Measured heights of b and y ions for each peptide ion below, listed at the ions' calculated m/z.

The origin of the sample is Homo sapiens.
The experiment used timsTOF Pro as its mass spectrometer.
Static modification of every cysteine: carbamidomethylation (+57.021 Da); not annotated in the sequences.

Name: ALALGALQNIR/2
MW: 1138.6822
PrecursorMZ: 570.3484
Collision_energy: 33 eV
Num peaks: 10
256.166 27 b(3)
402.246 33 y(3)
426.271 13 b(5)
530.305 58 y(4)
643.389 37 y(5)
714.426 28 y(6)
771.447 100 y(7)
884.531 58 y(8)
955.568 58 y(9)
1068.652 16 y(10)

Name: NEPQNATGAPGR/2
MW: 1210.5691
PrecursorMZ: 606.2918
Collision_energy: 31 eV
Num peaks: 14
244.093 36 b(2)
329.193 23 y(3)
341.146 42 b(3)
400.230 20 y(4)
457.252 26 y(5)
469.204 22 b(4)
558.299 49 y(6)
583.247 35 b(5)
629.337 22 y(7)
743.379 80 y(8)
755.332 21 b(7)
871.438 27 y(9)
883.390 15 b(9)
968.491 100 y(10)

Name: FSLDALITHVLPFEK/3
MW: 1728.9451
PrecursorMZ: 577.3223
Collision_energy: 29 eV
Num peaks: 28
235.108 23 b(2)
276.155 17 y(2)
423.224 33 y(3)
435.248 50 y(7)++
463.219 11 b(4)
485.771 30 y(8)++
499.769 2 b(9)++
520.277 100 y(4)
534.256 15 b(5)
542.313 31 y(9)++
598.856 21 y(10)++
633.361 55 y(5)
634.374 22 y(11)++
647.340 23 b(6)
691.888 55 y(12)++
732.429 41 y(6)
748.430 59 y(13)++
791.946 58 y(14)++
792.427 8 b(14)++
869.488 29 y(7)
970.536 49 y(8)
1083.620 31 y(9)
1097.599 12 b(10)
1196.704 6 y(10)
1267.741 12 y(11)
1307.736 10 b(12)
1382.768 4 y(12)
1454.804 6 b(13)

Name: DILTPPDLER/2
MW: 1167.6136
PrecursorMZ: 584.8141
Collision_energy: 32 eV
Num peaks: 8
342.202 79 b(3)
417.246 45 y(3)
443.250 42 b(4)
532.273 41 y(4)
629.325 84 y(5)
726.378 58 y(6)
827.426 80 y(7)
940.510 100 y(8)

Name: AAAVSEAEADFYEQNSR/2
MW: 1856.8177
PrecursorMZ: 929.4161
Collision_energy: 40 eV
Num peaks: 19
262.151 100 y(2)
313.187 28 b(4)
376.194 53 y(3)
504.252 52 y(4)
529.262 59 b(6)
600.299 49 b(7)
633.295 31 y(5)
729.341 23 b(8)
796.358 80 y(6)
800.378 43 b(9)
915.405 47 b(10)
943.427 31 y(7)
1058.454 26 y(8)
1062.474 22 b(11)
1129.491 32 y(9)
1258.533 52 y(10)
1329.571 35 y(11)
1458.613 37 y(12)
1545.645 15 y(13)

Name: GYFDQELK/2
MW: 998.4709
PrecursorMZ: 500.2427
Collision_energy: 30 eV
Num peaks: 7
221.092 28 b(2)
260.197 86 y(2)
389.239 75 y(3)
483.187 47 b(4)
517.298 61 y(4)
632.325 100 y(5)
779.393 45 y(6)

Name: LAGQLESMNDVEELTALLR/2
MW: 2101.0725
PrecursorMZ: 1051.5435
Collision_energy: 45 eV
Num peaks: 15
288.203 70 y(2)
370.208 41 b(4)
401.287 67 y(3)
483.293 43 b(5)
573.372 96 y(5)
612.335 30 b(6)
686.456 50 y(6)
699.367 100 b(7)
815.499 45 y(7)
944.541 59 y(8)
1043.609 43 y(9)
1059.478 33 b(10)
1158.546 44 b(11)
1158.636 71 y(10)
1619.795 36 y(14)

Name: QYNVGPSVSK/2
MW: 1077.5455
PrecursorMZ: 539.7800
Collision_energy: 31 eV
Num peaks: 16
234.145 12 y(2)
292.129 6 b(2)
333.213 14 y(3)
406.172 11 b(3)
420.245 6 y(4)
505.241 6 b(4)
517.298 32 y(5)
562.262 8 b(5)
574.320 100 y(6)
659.315 3 b(6)
673.388 32 y(7)
746.347 4 b(7)
787.431 36 y(8)
845.415 3 b(8)
932.447 1 b(9)
950.494 14 y(9)

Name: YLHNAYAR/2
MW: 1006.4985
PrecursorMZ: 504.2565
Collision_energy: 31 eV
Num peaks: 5
414.214 33 b(3)
480.257 66 y(4)
594.299 73 y(5)
731.358 100 y(6)
844.442 24 y(7)

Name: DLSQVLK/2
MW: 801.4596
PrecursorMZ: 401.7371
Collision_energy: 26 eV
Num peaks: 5
229.118 81 b(2)
260.197 29 y(2)
487.324 100 y(4)
574.356 48 y(5)
687.440 44 y(6)

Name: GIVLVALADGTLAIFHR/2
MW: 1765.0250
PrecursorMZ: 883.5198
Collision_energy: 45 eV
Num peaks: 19
270.181 35 b(3)
312.178 66 y(2)
383.265 84 b(4)
459.246 85 y(3)
482.334 65 b(5)
553.371 8 b(6)
572.330 65 y(4)
643.367 43 y(5)
666.455 59 b(7)
737.492 62 b(8)
756.452 41 y(6)
857.499 56 y(7)
914.521 55 y(8)
1010.588 53 b(11)
1029.548 58 y(9)
1100.585 100 y(10)
1213.669 46 y(11)
1284.706 48 y(12)
1383.774 52 y(13)

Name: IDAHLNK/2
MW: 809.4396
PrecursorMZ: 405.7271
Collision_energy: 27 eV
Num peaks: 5
261.156 53 y(2)
374.240 68 y(3)
437.214 100 b(4)
582.336 87 y(5)
697.363 41 y(6)